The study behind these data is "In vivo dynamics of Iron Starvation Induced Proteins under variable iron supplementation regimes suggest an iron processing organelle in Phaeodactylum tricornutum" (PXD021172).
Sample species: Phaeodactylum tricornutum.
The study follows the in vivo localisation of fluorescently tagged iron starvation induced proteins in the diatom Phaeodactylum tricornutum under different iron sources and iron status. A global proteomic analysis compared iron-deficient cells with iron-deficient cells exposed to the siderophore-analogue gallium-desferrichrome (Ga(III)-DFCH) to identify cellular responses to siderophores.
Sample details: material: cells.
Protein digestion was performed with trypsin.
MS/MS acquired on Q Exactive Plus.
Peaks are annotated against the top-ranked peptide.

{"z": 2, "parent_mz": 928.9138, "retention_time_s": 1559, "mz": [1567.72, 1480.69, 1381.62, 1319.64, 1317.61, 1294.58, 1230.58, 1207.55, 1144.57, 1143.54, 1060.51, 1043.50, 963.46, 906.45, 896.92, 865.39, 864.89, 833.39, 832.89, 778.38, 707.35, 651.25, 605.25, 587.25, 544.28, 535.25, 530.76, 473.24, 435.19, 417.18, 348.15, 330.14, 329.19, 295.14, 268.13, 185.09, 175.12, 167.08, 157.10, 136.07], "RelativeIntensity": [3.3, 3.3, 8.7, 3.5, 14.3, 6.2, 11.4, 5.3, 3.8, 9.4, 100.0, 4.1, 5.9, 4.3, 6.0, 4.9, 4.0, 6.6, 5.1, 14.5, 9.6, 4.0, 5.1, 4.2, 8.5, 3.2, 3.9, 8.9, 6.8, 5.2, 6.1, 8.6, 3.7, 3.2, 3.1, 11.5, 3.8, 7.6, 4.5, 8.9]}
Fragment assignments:
y1	175.12
y3	329.19
y5	473.24
y6	544.28
y7	707.35
y8	778.38
y9	906.45
y10	963.46
y11	1060.51
y11++	530.76
y12	1207.55
y13	1294.58
y14	1381.62
y17++	864.89
y12-CH4SO	1143.54
y13-CH4SO	1230.58
y14-CH4SO	1317.61
y17-CH4SO++	832.89
b4-H2O	295.14
precursor-CH4SO++	896.92
int. PS-CO	157.10
int. PS-H2O	167.08
int. PS	185.09
int. PSY-H2O	330.14
int. PSY	348.15
int. PSYS	435.19
Y immonium	136.07
y17-CH4SO++ isotope	833.39
y17++ isotope	865.39
Proposed peptide: GAPSYSSM(+15.99)PGQAYAGSGPR [99%]
Modified residues: oxidation on M8 | Calculated monoisotopic mass: 1855.8159 Da | Mass error: -1.5 ppm | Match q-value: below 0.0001